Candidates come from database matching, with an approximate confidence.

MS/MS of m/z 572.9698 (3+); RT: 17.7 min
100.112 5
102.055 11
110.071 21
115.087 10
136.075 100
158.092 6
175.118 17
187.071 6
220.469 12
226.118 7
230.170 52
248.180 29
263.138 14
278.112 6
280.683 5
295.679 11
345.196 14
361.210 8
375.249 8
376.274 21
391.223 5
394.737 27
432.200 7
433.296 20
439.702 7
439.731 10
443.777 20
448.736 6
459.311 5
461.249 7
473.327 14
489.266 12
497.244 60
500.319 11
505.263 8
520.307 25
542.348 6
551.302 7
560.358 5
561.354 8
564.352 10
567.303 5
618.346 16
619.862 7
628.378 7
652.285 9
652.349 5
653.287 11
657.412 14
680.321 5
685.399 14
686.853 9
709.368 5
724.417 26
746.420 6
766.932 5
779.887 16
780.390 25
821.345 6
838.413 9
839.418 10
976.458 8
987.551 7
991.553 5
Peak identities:
imm Y	136.075
b6^2	497.244
cleaved tag	230.170
y4	724.417
y1	376.274
y2	433.296
b1	345.196
b5^2	439.731
y9^2	686.853
y3	561.354
b6-NH3	976.458
Candidate: (tmt)-DVYRDDYQGK(tmt)
How sure: confident
PTMs: a TMT 6/10/11-plex tag on the N-terminus and a TMT 6/10/11-plex tag on K10 | Theoretical neutral mass: 1715.8884 Da | Precursor mass error: -0.5 ppm | Cleavages seen: 6 of 9 | Residues whose order the peaks leave open: V2-D5

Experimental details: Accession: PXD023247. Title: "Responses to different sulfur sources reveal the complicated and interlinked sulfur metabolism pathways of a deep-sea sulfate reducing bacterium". The biological source of the sample is Oceanidesulfovibrio marinus. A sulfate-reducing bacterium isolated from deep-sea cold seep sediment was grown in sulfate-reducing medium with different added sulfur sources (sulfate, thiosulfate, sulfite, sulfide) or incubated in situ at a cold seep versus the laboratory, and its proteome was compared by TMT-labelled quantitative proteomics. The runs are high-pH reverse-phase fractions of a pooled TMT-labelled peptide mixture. Experimental condition: run type: fraction series; strain: CS1; material: cells. Proteolysis was carried out with trypsin. Setup: Q Exactive Plus, HCD.